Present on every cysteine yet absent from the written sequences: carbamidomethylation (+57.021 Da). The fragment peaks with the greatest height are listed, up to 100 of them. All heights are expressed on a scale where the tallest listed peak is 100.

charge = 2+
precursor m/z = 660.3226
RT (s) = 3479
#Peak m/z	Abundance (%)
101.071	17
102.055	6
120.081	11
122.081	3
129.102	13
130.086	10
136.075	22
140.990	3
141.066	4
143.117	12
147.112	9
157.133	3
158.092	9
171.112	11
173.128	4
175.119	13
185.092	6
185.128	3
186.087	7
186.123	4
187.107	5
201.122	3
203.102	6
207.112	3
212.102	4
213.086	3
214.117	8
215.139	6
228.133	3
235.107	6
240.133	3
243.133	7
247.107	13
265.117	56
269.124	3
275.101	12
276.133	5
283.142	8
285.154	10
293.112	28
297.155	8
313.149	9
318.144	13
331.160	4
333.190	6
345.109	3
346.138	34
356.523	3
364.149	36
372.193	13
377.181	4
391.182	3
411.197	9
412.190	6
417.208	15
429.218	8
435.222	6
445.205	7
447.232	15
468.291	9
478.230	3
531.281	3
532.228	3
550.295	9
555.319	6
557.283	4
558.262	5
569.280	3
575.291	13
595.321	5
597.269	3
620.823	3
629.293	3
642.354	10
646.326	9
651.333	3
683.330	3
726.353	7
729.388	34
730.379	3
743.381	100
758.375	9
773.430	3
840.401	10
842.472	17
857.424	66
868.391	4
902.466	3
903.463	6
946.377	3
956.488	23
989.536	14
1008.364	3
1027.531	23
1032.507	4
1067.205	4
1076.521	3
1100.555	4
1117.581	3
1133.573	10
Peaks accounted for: y1 (147.11), y2 (333.19), y3 (447.23), y4 (575.29), y5 (646.33), y6 (743.38), y6^2 (372.19), y7 (857.42), y7^2 (429.22), y8 (956.49), y9 (1027.53), b2 (293.11), b3 (364.15), y1-18 (129.10), y1-17 (130.09), y4-18 (557.28), y4-17 (558.26), y5-17 (629.29), y6-17 (726.35), y7-17 (840.40), b2-18 (275.10), b3-18 (346.14), b4-18 (445.21), a1 (102.06), a2 (265.12), int. AV-28 (143.12), int. AV (171.11), int. VN-28 (186.12), int. YA-28 (207.11), int. NP (212.10), int. VN (214.12), int. YA (235.11), int. AVN (285.15), int. PAQ (297.16), int. NPAQ (411.20), imm. Q (101.07), imm. Y (136.08)
Putative peptide: EYAVNPAQNWK
Conf.: 99%
Elemental formula: C60H86N16O18
Calculated mass: 1318.6306 Da
Precursor error: +0.0 ppm
Explained intensity: 62%
Cleavages seen: 9 of 10
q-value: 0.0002
Measured neutral mass: 1318.631 Da
Order not fixed by the main ion series: E1-Y2

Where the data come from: Species of origin: Marchantia polymorpha. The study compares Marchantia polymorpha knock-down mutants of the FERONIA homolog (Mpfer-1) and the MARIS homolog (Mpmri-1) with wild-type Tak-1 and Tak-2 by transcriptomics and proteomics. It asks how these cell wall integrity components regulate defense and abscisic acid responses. Recorded for this sample: run type: fraction series; material: thallus with rhizoids; pooled conditions: Tak-1, Tak-2, Mpfer-1, Mpmri-1; extract: strong cation exchange fractionation; fraction: SCX fraction 6. The proteins had been digested by trypsin. Acquisition details: instrument Q Exactive Plus, fragmentation HCD.